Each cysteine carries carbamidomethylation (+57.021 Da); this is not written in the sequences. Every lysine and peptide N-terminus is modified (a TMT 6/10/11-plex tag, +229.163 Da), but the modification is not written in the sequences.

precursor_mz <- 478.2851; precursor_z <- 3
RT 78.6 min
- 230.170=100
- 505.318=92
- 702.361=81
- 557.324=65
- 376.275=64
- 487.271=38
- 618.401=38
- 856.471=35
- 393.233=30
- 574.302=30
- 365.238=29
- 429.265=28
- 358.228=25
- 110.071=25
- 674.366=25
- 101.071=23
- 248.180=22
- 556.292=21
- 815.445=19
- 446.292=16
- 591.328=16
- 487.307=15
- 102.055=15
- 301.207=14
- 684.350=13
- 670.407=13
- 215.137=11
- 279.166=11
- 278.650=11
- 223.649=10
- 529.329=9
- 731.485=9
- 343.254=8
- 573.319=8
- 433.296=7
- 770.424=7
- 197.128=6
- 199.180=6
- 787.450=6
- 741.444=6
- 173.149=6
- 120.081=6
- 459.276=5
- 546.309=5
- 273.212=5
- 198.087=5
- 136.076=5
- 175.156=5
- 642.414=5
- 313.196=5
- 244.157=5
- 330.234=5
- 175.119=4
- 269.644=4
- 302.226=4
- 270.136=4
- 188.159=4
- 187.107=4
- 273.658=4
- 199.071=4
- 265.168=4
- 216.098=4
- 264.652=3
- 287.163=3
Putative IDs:
1) QESQLLEK | 0.99
PTMs: only the fixed ones
Chemical formula: C57[13C]8H111N13[15N]2O20
Monoisotopic mass: 1431.8339 Da
Intensity explained: 58%
Measured neutral mass: 1431.833 Da
Ions assigned:
- 230.170=100 "cleaved tag"
- 505.318=92 "y2"
- 702.361=81 "b4"
- 557.324=65 "?"
- 376.275=64 "y1"
- 487.271=38 "b2"
- 618.401=38 "y3"
- 856.471=35 "?"
- 393.233=30 "?"
- 574.302=30 "b3"
- 365.238=29 "?"
- 429.265=28 "?"
- 358.228=25 "b1"
- 110.071=25 "?"
- 674.366=25 "a4"
- 101.071=23 "Imm-Q"
- 248.180=22 "?"
- 556.292=21 "b3-H2O"
- 815.445=19 "b5"
- 446.292=16 "?"
- 591.328=16 "?"
- 487.307=15 "y2-H2O"
- 102.055=15 "Imm-E"
- 301.207=14 "?"
- 684.350=13 "b4-H2O"
- 670.407=13 "?"
- 215.137=11 "?"
- 279.166=11 "?"
- 278.650=11 "?"
- 223.649=10 "?"
- 529.329=9 "?"
- 731.485=9 "y4"
- 343.254=8 "?"
- 573.319=8 "?"
- 433.296=7 "?"
- 770.424=7 "?"
- 197.128=6 "?"
- 199.180=6 "?"
- 787.450=6 "a5"
- 741.444=6 "?"
- 173.149=6 "?"
- 120.081=6 "?"
- 459.276=5 "a2"
- 546.309=5 "a3"
- 273.212=5 "?"
- 198.087=5 "internal-SQ-H2O"
- 136.076=5 "?"
- 175.156=5 "?"
- 642.414=5 "?"
- 313.196=5 "?"
- 244.157=5 "y2-H2O^2"
- 330.234=5 "a1"
- 175.119=4 "?"
- 269.644=4 "?"
- 302.226=4 "?"
- 270.136=4 "?"
- 188.159=4 "?"
- 187.107=4 "?"
- 273.658=4 "?"
- 199.071=4 "?"
- 265.168=4 "?"
- 216.098=4 "internal-SQ"
- 264.652=3 "?"
- 287.163=3 "?"

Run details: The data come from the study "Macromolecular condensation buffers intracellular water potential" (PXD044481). The biological source of the sample is Mus musculus. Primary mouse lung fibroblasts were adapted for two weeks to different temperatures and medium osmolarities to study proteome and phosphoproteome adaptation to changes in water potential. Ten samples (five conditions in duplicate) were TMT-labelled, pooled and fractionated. Experimental condition: material: primary lung fibroblasts; tmt channels: control, hypoosmotic, hyperosmotic, low temperature, high temperature (duplicates) mixed in one run. The enzyme used for digestion was trypsin. Fragmentation by HCD; spectra measured on Q Exactive.